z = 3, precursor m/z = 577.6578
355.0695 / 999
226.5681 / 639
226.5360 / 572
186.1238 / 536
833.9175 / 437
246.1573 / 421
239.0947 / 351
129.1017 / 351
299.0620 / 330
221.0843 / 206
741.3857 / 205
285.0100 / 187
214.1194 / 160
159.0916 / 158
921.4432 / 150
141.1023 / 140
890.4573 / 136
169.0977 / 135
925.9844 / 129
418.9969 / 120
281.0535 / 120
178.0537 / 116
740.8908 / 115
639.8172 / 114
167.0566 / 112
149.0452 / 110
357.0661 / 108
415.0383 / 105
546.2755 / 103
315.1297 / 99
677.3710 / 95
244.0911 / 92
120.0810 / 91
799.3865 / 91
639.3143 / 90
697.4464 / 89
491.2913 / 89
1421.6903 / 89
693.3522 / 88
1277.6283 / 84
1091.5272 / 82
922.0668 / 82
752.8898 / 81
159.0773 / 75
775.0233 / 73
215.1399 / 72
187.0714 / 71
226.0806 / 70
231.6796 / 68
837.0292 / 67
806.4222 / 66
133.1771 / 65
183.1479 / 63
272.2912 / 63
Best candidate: KVIIWGIDEWSTRK, 0.90
Elemental formula: C81H127N21O21 | Monoisotopic mass: 1729.9515 Da | Precursor mass error: +0.0 ppm | Intensity explained: 16% | Bonds covered: 7 of 13 | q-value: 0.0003 | Order not fixed by the main ion series: K1-I4, S11-K14
What each peak is:
129.1017	y1-H2O+
159.0916	Imm-W
491.2913	y4+
546.2755	y9++
639.3143	y10++
639.8172	y10++ isotope
677.3710	y5+
697.4464	b6+
806.4222	y6+
921.4432	y7+
1091.5272	y9+
1277.6283	y10+

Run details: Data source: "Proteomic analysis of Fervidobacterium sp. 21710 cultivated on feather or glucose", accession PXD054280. Proteolytic enzyme: trypsin. Tandem mass spectra were obtained on Orbitrap Exploris 480.